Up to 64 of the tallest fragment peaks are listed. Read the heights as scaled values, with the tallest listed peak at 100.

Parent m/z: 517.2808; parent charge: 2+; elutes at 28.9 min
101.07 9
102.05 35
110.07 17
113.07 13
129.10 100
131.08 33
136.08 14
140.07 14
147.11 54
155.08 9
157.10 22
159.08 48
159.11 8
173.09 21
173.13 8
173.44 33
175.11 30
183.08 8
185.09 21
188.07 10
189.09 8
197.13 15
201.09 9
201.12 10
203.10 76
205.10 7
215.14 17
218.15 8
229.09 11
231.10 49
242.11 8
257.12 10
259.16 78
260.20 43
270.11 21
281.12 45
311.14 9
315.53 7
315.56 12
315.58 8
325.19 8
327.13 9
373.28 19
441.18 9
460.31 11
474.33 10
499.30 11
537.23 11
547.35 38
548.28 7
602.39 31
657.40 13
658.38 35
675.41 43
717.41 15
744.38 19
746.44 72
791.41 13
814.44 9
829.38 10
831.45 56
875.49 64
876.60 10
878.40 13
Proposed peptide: GTEAQSSLLK - firm, 99%
Elemental formula: C43H76N12O17
Matched intensity: 42%
Cleavages seen: 8 of 9
Protein: DNA-dependent protein kinase catalytic subunit (PRKDC, P78527)
Position in protein: 1283-1292
Stretches of unproven order: G1-T2
Fragment annotation: y(1) +K (147.11), y(2) +L (260.20), y(3) +L (373.28), y(4) +S (460.31), y(5) +S (547.35), y(6) +Q (675.41), y(7) +A (746.44), y(8) +E (875.49), b(2) +GT (159.08), y(1)-18 (129.10), y(6)-18 (657.40), y(6)-17 (658.38), b(3)-18 (270.11), a(2) (131.08), E immonium (102.05)

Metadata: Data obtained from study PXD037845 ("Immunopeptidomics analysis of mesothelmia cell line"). Species sampled: Homo sapiens. The spectra come from peptides that were not subjected to protease digestion. Mass spectrometer used: Orbitrap Fusion.